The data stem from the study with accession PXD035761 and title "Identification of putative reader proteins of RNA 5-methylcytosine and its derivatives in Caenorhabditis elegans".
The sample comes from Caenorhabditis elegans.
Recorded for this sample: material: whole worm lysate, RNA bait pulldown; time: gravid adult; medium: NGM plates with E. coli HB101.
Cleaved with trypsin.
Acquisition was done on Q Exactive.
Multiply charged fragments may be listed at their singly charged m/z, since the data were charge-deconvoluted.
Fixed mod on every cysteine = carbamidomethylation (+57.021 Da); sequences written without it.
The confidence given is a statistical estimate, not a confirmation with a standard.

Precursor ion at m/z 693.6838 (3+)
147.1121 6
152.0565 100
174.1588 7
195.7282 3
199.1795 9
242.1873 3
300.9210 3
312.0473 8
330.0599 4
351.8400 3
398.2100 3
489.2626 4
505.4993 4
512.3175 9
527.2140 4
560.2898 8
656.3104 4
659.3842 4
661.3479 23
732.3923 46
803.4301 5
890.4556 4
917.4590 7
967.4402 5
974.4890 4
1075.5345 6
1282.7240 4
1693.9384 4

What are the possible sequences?
IRIEFEEGTNSAATADNLK (confidence 99%)

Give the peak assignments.
147.1121,y1
242.1873,y2-H2O
489.2626,y4
512.3175,b4
659.3842,b5
661.3479,y6
732.3923,y7
803.4301,y8
890.4556,y9
917.4590,b7
974.4890,b8
1075.5345,b9

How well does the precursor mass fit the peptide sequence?
The calculated value is m/z 693.6833, and the resulting error is +0.7 ppm.

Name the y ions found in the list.
y1, y4, y6, y7, y8 and y9.

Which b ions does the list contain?
b4, b5, b7, b8 and b9.

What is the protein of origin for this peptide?
Mediator of RNA polymerase II transcription subunit 14 (rgr-1, Q03570), residues 1198 to 1216.